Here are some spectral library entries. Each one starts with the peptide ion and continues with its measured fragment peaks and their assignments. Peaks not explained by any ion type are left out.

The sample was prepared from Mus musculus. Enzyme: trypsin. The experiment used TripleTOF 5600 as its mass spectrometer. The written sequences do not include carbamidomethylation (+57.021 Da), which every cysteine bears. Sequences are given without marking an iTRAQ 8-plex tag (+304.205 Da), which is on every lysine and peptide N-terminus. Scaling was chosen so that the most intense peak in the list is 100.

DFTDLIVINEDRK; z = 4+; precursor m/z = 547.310
305.208|21.31 "intact tag", 420.237|100.00 "b1", 451.312|24.06 "y1", 539.310|9.38 "a2", 539.810|16.28 "y6^2", 567.307|36.52 "b2"
589.341|24.80 "y7^2", 607.414|9.61 "y2", 650.331|11.94 "b3-18", 668.348|19.92 "b3", 765.367|11.13 "b4-18", 783.374|87.79 "b4"
896.463|23.11 "b5", 1290.775|24.33 "y8"
Estimated confidence: 99%

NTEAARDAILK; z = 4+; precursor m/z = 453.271
305.212|26.50 "intact tag", 419.252|45.47 "b1", 451.317|100.00 "y1", 564.402|25.00 "y2", 567.303|19.32 "b8^2", 649.356|14.43 "b3"
1062.545|42.52 "b7", 1161.706|19.27 "y8", 1246.650|18.27 "b9"
Estimated confidence: 99%

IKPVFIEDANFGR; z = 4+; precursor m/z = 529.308
158.091|12.40 "y1-17", 169.132|39.11 "internal-PV-28", 175.116|21.62 "y1", 197.128|17.96 "internal-PV", 232.137|16.54 "y2", 233.164|16.96 "internal-FI-28"
261.157|8.00 "internal-FI", 344.198|11.49 "internal-PVF", 362.186|13.84 "y3-17", 379.208|20.24 "y3", 390.302|11.06 "a1", 418.294|75.05 "b1"
474.326|9.36 "b3^2", 476.231|10.07 "y4-17", 493.255|23.52 "y4", 564.292|58.01 "y5", 662.294|8.67 "y6-17", 679.319|58.98 "y6"
790.344|14.51 "y7-18", 808.364|65.38 "y7", 822.594|14.86 "a2", 850.589|100.00 "b2", 921.448|20.62 "y8", 1046.715|48.78 "b4"
1068.511|13.84 "y9", 1165.791|14.22 "a5", 1193.783|21.56 "b5"
Estimated confidence: 99%